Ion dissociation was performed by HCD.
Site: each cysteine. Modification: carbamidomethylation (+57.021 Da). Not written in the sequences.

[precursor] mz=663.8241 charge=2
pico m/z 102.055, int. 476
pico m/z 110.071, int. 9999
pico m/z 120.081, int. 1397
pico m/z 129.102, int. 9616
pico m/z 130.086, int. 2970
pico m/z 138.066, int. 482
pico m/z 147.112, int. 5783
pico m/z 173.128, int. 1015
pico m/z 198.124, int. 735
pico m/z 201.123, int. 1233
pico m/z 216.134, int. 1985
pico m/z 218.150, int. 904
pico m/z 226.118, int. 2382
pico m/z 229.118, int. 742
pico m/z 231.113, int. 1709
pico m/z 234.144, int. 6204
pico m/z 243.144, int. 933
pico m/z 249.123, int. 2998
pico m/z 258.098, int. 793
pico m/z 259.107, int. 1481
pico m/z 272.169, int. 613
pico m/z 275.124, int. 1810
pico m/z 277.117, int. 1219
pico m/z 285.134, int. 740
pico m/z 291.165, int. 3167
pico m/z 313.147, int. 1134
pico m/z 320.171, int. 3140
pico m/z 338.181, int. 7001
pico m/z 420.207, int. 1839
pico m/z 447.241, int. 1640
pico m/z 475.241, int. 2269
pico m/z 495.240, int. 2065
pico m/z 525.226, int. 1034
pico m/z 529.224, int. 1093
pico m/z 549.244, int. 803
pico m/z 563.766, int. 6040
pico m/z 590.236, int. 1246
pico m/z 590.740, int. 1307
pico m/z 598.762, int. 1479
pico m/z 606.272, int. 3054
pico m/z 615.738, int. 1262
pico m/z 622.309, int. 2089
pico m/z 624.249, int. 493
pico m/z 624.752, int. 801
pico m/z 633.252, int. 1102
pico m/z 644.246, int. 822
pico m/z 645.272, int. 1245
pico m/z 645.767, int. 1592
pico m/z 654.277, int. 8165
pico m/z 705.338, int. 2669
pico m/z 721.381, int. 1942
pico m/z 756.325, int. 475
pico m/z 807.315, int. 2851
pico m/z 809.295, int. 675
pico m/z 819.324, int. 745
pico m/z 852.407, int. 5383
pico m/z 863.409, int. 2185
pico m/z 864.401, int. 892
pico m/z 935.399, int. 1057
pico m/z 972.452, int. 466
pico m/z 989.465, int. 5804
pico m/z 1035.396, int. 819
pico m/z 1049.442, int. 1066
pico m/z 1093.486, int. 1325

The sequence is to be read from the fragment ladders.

The precursor m/z of 663.8241 at charge 2+ translates to a neutral mass of 1325.634 Da.

Stepping through the y ions from the C-terminus, beginning from water plus a proton (19.018):
y1 147.112: +128.094 = K
y2 234.144: +87.032 = S
y 420.207: +186.063 = a gap that may be W, or A + D, or E + G (this step gives no order)
y 549.244: +129.037 = E
y 606.272: +57.028 = G
y 705.338: +99.066 = V
y 852.407: +147.069 = F
y 989.465: +137.058 = H
End of the y ladder to MH+: 337.18 = unidentified residues

b ions: N-terminus first, starting mass one proton (1.007):
b2 201.123: +200.116 = a gap that may be L/I + S, or T + V (this step gives no order)
b3 338.181: +137.058 = H
b4 475.241: +137.060 = H
b5 622.309: +147.068 = F
b6 721.381: +99.072 = V

Reading, N- to C-terminus: <200.116>HHFVGE<186.063>SK (unresolved stretches are given as masses).

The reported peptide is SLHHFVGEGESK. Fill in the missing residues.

SL accounts for the 200.116 gap (calc. 200.116).
GE accounts for the 186.063 gap (calc. 186.064).
Peptide mass: 1325.636 Da (calculated).

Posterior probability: 0.99
Fragment ions: 102.055: imm E | 110.071: imm H | 120.081: imm F | 129.102: y1-H2O | 130.086: y1-NH3 | 147.112: y1 | 173.128: a2 | 201.123: b2 | 216.134: y2-H2O | 234.144: y2 | 275.124: int(HH) | 285.134: int(HF) | 320.171: b3-H2O | 338.181: b3 | 420.207: y4 | 475.241: b4 | 495.240: y9 2+ | 549.244: y5 | 563.766: y10 2+ | 606.272: y6 | 622.309: b5 | 705.338: y7 | 721.381: b6 | 852.407: y8 | 972.452: y9-NH3 | 989.465: y9